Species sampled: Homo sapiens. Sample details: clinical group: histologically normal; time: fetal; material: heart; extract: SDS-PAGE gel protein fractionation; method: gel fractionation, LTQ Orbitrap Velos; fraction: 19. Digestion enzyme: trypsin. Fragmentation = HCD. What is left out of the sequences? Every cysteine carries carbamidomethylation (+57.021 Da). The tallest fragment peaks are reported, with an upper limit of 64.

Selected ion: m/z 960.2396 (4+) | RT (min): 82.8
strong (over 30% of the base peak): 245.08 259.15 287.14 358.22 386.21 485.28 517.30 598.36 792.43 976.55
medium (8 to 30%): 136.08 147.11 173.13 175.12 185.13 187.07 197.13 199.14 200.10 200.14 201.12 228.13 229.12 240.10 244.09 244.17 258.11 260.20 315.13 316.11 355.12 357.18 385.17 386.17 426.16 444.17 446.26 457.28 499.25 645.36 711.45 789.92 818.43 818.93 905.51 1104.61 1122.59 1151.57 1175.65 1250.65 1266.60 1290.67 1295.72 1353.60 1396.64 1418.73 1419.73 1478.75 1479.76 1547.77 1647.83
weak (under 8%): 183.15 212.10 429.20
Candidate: [Acetyl]-MLVVLLQANRDPDAGIDEAQVEQDAQALFQAGELK, near certain
Modified residues: acetylation on the N-terminus
Chemical formula: C166H269N45O57S
Explained intensity: 83%
Backbone bonds with an ion: 21 of 34
Source protein: Annexin A5 (ANXA5, P08758)
Residues: 152-186
Species: Homo sapiens
Precursor neutral mass: 3836.929 Da
Stretches of unproven order: M1-L2, Q7-D11, P12-A14, I16-V21, G32-E33
What each peak is: y1 (147.11), y2 (260.20), y4 (446.26), y5 (517.30), y6 (645.36), y7 (792.43), y8 (905.51), y9 (976.55), y10 (1104.61), y11 (1175.65), y12 (1290.67), y13 (1418.73), y14 (1547.77), y32(3+) (1151.57), b2 (287.14), b3 (386.21), b4 (485.28), b5 (598.36), b6 (711.45), b11 (1295.72), b14(2+) (789.92), b15(2+) (818.43), a2 (259.15), a3 (358.22), a4 (457.28), int AL (185.13), int DA (187.07), int VV (199.14), int QA (200.10), int QV-CO (200.14), int ID-CO (201.12), int QV (228.13), int ID (229.12), int EQ-H2O (240.10), int QD (244.09), int DE (245.08), int EQ (258.11), int QDA (315.13), int DEA (316.11), int QVE (357.18), int DAQA (386.17), int IDEA (429.20), int DEAQ (444.17), b15(2+)+i (818.93), y13+i (1419.73)